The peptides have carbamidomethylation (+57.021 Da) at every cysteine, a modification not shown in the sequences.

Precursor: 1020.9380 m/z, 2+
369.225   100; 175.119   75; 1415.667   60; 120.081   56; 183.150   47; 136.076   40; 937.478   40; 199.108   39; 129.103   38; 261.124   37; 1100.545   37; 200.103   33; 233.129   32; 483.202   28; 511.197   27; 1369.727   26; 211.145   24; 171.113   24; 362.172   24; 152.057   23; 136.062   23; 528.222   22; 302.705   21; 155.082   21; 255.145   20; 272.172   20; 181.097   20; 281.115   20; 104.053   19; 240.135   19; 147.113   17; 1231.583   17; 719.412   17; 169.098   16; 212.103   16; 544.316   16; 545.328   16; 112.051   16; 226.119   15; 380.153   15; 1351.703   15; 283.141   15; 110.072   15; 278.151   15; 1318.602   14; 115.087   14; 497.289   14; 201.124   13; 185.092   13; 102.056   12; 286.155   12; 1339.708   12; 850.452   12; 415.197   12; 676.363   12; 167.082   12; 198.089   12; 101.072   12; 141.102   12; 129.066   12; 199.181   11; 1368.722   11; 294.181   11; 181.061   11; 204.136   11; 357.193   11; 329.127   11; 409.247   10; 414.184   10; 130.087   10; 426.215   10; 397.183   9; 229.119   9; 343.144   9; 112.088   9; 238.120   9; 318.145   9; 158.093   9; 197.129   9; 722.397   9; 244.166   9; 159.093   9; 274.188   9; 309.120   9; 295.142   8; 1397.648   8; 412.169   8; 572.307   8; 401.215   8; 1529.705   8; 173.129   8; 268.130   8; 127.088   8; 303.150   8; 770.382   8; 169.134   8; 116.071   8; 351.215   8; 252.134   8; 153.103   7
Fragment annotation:
101.072 → a2
104.053 → imm(M)
112.088 → imm(R-NH3)
129.066 → b2
136.076 → imm(Y)
158.093 → y1-NH3
175.119 → y1
200.103 → b3
274.188 → y2
414.184 → b5-H3PO4
528.222 → b6-H3PO4
719.412 → y7
850.452 → y8
937.478 → y9
1100.545 → y10
1231.583 → y11
1397.648 → y13-H2O
1415.667 → y13
1529.705 → y14
Proposed peptides: {"AGAMT[Phospho]NPSMYSMSSSALVR": 0.99}
Modifications: phosphorylation on T5; Share of listed intensity explained: 25%; Taxon: Neurospora crassa; Observed mass: 2039.861 Da; Order not fixed by the main ion series: A1-G2, M4-T5, P7-S8, S13-L17

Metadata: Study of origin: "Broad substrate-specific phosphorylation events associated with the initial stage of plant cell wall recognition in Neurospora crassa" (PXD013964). The specimen is from Neurospora crassa. The protease used was trypsin. Note that the instrument was Q Exactive.